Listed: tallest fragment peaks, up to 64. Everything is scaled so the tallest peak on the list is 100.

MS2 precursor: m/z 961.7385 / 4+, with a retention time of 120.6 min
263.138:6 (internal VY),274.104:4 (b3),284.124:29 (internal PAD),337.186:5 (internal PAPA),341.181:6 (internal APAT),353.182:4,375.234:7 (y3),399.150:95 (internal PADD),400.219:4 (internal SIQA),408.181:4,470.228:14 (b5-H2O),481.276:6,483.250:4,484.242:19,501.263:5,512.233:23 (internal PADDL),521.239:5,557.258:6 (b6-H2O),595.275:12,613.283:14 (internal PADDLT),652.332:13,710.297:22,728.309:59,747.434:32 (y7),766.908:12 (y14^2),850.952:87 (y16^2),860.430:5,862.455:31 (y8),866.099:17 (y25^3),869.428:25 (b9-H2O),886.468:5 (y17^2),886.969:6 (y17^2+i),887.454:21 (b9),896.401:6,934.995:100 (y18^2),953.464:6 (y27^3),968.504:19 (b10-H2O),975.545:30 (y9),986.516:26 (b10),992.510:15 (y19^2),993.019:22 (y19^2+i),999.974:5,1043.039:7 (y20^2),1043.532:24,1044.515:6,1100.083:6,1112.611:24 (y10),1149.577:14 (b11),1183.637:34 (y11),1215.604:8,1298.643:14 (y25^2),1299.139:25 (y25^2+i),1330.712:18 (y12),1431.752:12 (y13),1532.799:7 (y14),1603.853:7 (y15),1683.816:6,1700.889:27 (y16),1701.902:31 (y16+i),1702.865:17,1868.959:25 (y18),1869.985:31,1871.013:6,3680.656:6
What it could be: {"EGSITSIQAVYVPADDLTDPAPATTFAHLDATTVLSR": "firm, 99%"}
Modified residues: none
Elemental formula: C169H267N43O59
Precursor error: +0.9 ppm
Intensity explained: 77%
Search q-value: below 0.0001
From protein: ATP synthase subunit beta, chloroplastic (atpB, Q2PMV0)
Location: 318-354
Observed mass: 3842.925 Da

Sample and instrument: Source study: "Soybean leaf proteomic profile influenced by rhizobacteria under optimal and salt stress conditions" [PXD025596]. Organism(s): Glycine max. Experimental condition: material: leaf; setting: growth chamber, vermiculite; time: 28 days after planting. Digestion was done with trypsin. The mass spectrometer was Q Exactive HF.